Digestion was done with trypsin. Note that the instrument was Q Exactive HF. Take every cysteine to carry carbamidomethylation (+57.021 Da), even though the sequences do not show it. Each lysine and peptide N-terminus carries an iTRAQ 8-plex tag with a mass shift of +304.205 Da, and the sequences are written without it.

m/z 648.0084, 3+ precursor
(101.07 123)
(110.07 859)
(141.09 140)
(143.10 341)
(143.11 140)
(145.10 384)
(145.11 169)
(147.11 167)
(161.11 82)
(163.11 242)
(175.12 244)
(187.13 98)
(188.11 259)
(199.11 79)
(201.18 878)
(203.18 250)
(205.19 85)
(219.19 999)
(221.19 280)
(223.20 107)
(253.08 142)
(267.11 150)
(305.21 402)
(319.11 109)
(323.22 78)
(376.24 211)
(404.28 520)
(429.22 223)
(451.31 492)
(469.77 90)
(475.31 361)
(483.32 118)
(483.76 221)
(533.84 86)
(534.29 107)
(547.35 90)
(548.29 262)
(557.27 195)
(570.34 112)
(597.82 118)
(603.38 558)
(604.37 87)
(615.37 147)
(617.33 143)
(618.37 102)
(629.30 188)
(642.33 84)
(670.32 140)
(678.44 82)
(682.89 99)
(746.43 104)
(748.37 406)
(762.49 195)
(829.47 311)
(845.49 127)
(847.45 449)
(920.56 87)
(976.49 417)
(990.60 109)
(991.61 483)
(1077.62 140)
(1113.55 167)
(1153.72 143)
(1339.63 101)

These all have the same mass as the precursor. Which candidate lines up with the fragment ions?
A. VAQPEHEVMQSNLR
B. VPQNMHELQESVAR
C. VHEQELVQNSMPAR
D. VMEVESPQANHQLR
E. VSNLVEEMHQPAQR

Option A, VAQPEHEVMQSNLR.

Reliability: confident
Marked peaks: 101.07 = immonium Q, 110.07 = immonium H, 175.12 = y1, 305.21 = intact tag, 404.28 = b1, 475.31 = b2, 483.76 = b6 2+, 548.29 = b7 2+, 557.27 = y9 2+, 597.82 = b8 2+, 603.38 = b3, 617.33 = y5, 642.33 = precursor-NH3 3+, 670.32 = y11 2+, 748.37 = y6, 829.47 = b5, 847.45 = y7, 976.49 = y8, 1113.55 = y9, 1339.63 = y11